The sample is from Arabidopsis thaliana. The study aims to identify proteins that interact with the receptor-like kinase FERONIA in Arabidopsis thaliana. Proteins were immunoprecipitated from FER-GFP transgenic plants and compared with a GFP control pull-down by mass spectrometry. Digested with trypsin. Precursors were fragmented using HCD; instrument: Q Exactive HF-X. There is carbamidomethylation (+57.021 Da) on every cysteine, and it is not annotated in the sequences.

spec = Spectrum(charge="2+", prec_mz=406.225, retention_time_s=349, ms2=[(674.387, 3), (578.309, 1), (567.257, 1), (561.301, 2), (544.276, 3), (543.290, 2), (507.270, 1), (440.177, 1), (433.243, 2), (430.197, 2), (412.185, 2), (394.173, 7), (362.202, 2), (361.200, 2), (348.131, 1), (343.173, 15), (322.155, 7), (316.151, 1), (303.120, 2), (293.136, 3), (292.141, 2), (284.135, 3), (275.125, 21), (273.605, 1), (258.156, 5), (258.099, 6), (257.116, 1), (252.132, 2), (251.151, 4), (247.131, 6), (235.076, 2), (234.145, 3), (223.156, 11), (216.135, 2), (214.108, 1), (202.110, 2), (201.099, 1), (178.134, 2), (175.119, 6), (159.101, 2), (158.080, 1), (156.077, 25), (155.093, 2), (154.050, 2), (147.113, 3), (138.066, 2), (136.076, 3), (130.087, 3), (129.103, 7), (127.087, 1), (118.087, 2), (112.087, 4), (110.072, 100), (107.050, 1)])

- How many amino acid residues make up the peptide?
  8 residues.

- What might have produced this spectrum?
  HIQAGASK - firm, 99%

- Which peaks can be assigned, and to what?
  110.072,imm(H)
129.103,y1-H2O
130.087,y1-NH3
147.113,y1
216.135,y2-H2O
223.156,a2
234.145,y2
251.151,b2
361.200,b3-H2O
362.202,y4
433.243,y5
507.270,b5
543.290,y6-H2O
544.276,y6-NH3
561.301,y6
578.309,b6
674.387,y7